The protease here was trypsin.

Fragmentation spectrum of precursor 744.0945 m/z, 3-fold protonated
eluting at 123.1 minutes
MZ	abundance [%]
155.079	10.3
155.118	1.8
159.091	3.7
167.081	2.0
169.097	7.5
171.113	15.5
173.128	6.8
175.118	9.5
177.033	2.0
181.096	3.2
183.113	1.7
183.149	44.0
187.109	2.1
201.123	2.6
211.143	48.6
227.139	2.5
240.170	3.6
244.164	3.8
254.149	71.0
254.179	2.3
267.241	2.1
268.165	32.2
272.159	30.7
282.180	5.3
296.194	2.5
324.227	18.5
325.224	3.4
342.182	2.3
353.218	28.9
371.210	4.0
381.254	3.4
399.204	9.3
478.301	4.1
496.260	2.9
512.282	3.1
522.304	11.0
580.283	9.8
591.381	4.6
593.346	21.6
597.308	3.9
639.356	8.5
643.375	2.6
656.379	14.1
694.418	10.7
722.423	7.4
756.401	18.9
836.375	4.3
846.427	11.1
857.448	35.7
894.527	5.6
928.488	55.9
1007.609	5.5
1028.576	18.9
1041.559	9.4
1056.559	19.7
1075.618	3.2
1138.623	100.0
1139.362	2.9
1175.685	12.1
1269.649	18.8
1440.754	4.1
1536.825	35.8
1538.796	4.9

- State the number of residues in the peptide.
  A total of 21 residues.

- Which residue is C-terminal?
  Residue: arginine (R).

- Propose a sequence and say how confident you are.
    GITVPILPGIMPIATYASFLR (0.99)

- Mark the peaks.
  1138.623 y10, 254.149 b3-H2O, 928.488 y8, 211.143 internal-PI, 183.149 internal-PI-CO, 1536.825 y14, 857.448 y7, 268.165 internal-LPG, 272.159 b3, 353.218 b4-H2O, 593.346 y5, 756.401 y6, 1269.649 y11, 324.227 internal-PIL, 171.113 b2, 522.304 y4, 175.118 y1, 1041.559 y9, 399.204 internal-PGIM, 173.128 internal-TV-CO, 282.180 internal-PIA, 591.381 internal-PILPGI, 478.301 internal-PILPG, 244.164 a3, 512.282 y9-H2O++, 496.260 internal-PGIMP, 201.123 internal-TV, 342.182 internal-IMP, 183.113 internal-TV-H2O

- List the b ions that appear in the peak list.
  b2 and b3.

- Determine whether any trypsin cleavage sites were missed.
  None.